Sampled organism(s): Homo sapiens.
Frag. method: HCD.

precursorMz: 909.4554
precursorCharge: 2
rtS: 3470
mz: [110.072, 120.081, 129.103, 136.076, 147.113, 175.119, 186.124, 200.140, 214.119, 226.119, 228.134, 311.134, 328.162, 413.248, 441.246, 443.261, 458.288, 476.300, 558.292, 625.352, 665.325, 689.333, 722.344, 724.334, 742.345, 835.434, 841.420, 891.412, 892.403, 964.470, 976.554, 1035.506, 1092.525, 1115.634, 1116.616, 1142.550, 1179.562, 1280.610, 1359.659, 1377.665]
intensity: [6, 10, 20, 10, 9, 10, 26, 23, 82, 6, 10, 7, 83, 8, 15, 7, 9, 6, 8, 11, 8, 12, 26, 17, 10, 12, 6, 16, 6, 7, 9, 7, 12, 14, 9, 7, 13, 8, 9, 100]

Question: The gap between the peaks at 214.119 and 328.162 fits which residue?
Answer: The spacing comes out at 114.043. That corresponds to asparagine (N), residue mass 114.043.

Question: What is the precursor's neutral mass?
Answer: 1816.896 Da, obtained as 2 × (m/z − 1.00728).

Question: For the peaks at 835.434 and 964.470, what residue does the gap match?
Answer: A residue mass of 129.043, that of glutamate (E), matches the observed gap of 129.036.

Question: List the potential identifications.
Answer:
1) NVNIPTSGAEIGGAFGGEK (0.99)

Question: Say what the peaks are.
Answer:
mz,ion
120.08,immonium F
129.10,y1-H2O
147.11,y1
186.12,a2
200.14,internal-NI-CO
214.12,b2
228.13,internal-NI
311.13,b3-NH3
328.16,b3
413.25,a4
441.25,b4
665.33,y7
689.33,y15++
722.34,y8
835.43,y9
964.47,y10
1035.51,y11
1092.53,y12
1179.56,y13
1280.61,y14
1359.66,y15-H2O
1377.67,y15

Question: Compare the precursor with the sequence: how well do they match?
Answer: With a calculated m/z of 909.4550, the error comes to +0.4 ppm.

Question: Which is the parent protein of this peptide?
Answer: Alpha-aminoadipic semialdehyde dehydrogenase (ALDH7A1, P49419), residues 482 to 500.

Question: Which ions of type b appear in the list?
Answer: b2, b3 and b4.